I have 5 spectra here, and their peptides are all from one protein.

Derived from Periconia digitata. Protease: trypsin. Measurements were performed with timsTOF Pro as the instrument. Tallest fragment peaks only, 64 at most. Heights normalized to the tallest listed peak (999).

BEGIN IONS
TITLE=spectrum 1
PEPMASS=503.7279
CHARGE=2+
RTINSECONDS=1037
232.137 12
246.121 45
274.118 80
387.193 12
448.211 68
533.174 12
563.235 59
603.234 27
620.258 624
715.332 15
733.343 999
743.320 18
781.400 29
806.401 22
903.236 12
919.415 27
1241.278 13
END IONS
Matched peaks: 232.14 y2; 448.21 y4; 563.24 y5; 620.26 y6; 733.34 y7; 919.42 y8; 274.12 b2; 387.19 b3; 603.23 y6-NH3; 715.33 y7-H2O; 246.12 a2
Best hit: SWLGDSEGR
Conf.: high, 99%
Other possibilities: none close

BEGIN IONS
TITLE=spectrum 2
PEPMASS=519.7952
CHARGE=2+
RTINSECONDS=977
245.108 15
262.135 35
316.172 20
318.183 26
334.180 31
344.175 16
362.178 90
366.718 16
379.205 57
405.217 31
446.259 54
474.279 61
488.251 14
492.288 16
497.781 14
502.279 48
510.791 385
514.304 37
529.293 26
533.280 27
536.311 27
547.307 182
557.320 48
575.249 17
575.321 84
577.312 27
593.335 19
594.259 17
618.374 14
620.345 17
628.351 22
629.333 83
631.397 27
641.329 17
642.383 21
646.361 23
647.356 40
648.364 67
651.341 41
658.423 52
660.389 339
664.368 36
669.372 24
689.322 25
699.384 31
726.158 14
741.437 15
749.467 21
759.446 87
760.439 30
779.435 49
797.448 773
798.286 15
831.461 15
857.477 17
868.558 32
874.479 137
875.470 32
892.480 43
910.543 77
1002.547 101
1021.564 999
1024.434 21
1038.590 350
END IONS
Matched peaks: 262.14 y2; 446.26 y4; 547.31 y5; 660.39 y6; 797.45 y7; 910.54 y8; 379.21 b3; 492.29 b4; 593.34 b5; 664.37 b6; 892.48 b8; 245.11 y2-NH3; 529.29 y5-H2O; 642.38 y6-H2O; 779.44 y7-H2O; 362.18 b3-NH3; 474.28 b4-H2O; 575.32 b5-H2O; 646.36 b6-H2O; 647.36 b6-NH3; 759.45 b7-H2O; 760.44 b7-NH3; 874.48 b8-H2O; 875.47 b8-NH3; 510.79 parent-H2O++; 1038.59 parent
Best hit: QLHLTALDK
Conf.: high, 99%
Other possibilities: none close

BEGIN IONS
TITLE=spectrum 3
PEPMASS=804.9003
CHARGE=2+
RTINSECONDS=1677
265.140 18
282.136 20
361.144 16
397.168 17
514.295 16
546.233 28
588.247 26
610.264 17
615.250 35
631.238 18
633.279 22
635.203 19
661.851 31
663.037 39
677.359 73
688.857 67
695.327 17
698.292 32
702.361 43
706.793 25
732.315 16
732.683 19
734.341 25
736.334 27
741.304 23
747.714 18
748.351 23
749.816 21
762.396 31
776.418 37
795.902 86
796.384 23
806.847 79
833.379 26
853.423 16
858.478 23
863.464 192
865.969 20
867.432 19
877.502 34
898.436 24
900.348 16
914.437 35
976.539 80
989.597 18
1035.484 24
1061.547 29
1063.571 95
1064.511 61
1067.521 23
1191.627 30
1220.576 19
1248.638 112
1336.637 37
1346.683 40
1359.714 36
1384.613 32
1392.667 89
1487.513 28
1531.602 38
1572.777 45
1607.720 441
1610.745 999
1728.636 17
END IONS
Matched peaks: 514.30 y4; 677.36 y5; 776.42 y6; 863.46 y7; 976.54 y8; 1063.57 y9; 1191.63 y10; 1248.64 y11; 688.86 y12++; 546.23 b5; 833.38 b8; 615.25 b6-H2O; 914.44 b9-H2O; 795.90 parent-H2O++; 796.38 parent-NH3++
Best hit: MTQGQSISVYELPR
Conf.: high, 99%
Other possibilities: none close

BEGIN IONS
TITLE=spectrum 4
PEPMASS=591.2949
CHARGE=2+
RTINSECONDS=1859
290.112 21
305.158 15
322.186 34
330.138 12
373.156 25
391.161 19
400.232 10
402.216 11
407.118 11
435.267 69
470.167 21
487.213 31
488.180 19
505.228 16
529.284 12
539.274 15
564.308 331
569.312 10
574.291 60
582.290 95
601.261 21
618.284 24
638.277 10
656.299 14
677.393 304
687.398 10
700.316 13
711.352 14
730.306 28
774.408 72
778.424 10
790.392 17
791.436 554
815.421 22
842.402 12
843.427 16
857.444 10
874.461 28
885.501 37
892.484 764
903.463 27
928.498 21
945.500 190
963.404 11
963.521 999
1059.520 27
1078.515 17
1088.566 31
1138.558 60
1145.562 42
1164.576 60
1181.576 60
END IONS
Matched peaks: 322.19 y2; 435.27 y3; 564.31 y4; 677.39 y5; 791.44 y6; 892.48 y7; 963.52 y8; 290.11 b3; 391.16 b4; 618.28 b6; 305.16 y2-NH3; 774.41 y6-NH3; 874.46 y7-H2O; 945.50 y8-H2O; 539.27 y9-NH3++; 373.16 b4-H2O; 488.18 b5-NH3; 601.26 b6-NH3; 730.31 b7-NH3; 842.40 b8-H2O; 582.29 parent-H2O++
Best hit: SMATNLEIFR
Conf.: high, 99%
Other possibilities: none close

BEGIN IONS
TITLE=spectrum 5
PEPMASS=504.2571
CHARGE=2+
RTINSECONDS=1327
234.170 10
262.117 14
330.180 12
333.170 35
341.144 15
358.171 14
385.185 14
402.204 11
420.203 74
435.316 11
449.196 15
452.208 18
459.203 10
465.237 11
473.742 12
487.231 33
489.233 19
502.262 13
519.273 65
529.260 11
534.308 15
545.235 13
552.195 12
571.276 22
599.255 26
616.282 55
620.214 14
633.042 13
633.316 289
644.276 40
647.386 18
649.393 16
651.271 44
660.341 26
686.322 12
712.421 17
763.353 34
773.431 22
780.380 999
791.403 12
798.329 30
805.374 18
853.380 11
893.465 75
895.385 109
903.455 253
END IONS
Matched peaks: 333.17 y3; 420.20 y4; 519.27 y5; 633.32 y6; 780.38 y7; 893.47 y8; 616.28 y6-NH3; 763.35 y7-NH3; 358.17 b3-NH3; 571.28 b5-NH3; 262.12 int(FN)
Best hit: NLFNVSDAK
Conf.: high, 99%
Other possibilities: none close

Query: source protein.
Eukaryotic translation initiation factor 3 subunit B (PRT1, A0A9W4XS54).

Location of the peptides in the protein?
QLHLTALDK (106-114), SWLGDSEGR (155-163), MTQGQSISVYELPR (326-339), NLFNVSDAK (404-412), SMATNLEIFR (435-444).

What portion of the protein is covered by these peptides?
Of 737 residues, they cover 51 (7%).